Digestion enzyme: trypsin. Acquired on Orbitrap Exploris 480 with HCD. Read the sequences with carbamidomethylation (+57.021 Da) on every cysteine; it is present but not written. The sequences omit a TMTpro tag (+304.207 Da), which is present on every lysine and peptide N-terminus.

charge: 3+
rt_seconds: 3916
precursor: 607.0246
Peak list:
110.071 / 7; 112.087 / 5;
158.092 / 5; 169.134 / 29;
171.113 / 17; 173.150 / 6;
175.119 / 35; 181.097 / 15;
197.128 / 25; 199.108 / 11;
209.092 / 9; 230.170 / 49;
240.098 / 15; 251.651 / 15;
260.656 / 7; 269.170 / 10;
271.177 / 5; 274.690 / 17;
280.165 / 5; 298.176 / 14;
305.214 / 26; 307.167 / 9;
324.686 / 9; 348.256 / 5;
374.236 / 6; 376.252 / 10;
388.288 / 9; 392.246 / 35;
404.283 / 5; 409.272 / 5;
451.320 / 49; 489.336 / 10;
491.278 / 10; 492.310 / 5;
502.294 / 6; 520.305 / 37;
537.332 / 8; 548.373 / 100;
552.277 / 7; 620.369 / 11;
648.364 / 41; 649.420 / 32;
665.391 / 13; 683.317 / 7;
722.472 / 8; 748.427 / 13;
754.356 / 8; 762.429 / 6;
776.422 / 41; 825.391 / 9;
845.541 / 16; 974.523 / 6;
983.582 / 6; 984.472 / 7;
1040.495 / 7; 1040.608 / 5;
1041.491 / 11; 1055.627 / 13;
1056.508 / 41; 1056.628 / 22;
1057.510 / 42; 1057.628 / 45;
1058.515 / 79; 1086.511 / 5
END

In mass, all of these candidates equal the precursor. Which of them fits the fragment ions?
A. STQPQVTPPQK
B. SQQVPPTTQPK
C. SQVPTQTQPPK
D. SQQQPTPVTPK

Answer: D
Matched b and y ions by option: 2 for A, 6 for B, 5 for C and 10 for D.

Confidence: 99%
Peak assignments: 548.37: y2, 451.32: y1, 776.42: b4, 648.36: b3, 520.31: b2, 392.25: b1, 649.42: y3, 305.21: intact tag, 274.69: y2^2, 845.54: y5, 298.18: int TPV, 748.43: a4, 620.37: a3, 502.29: b2-18, 974.52: b6, 280.17: int TPV-18, 492.31: a2